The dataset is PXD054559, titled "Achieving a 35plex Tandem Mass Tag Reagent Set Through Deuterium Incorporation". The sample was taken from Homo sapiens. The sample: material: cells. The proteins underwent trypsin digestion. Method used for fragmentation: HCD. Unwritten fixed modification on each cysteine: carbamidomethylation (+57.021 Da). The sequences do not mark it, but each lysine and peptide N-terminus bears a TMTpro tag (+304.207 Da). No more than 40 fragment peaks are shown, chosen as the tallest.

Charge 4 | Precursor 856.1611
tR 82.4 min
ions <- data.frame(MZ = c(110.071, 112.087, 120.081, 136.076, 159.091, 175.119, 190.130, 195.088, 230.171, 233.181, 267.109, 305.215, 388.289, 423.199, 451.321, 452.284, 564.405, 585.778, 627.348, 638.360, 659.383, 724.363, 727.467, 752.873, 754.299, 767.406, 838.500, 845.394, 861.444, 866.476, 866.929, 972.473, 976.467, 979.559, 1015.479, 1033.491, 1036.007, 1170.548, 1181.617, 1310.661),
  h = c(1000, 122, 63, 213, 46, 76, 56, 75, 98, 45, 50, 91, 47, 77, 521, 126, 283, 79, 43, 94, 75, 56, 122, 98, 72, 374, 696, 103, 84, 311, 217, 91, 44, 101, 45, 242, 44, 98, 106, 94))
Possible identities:
  FWEVISDEHGIDPTGTYHGDSDLQ(deam)LER 90%
Observed mass: 3420.615 Da
Matched peaks:
110.07 imm. H
112.09 imm. R-NH3
120.08 imm. F
136.08 imm. Y
159.09 imm. W
175.12 y1+
195.09 internal-HG
267.11 internal-EH
305.22 cleaved tag
423.20 internal-HGID
452.28 b1+
585.78 y10++
638.36 b2+
659.38 y5+
724.36 b9++
752.87 b10++
767.41 b3+
845.39 y15++
861.44 y7+
866.48 b4+
866.93 b12++
976.47 y8+
979.56 b5+
1015.48 y9-H2O+
1033.49 y9+
1036.01 b16-H2O++
1170.55 y10+
1181.62 b7+
1310.66 b8+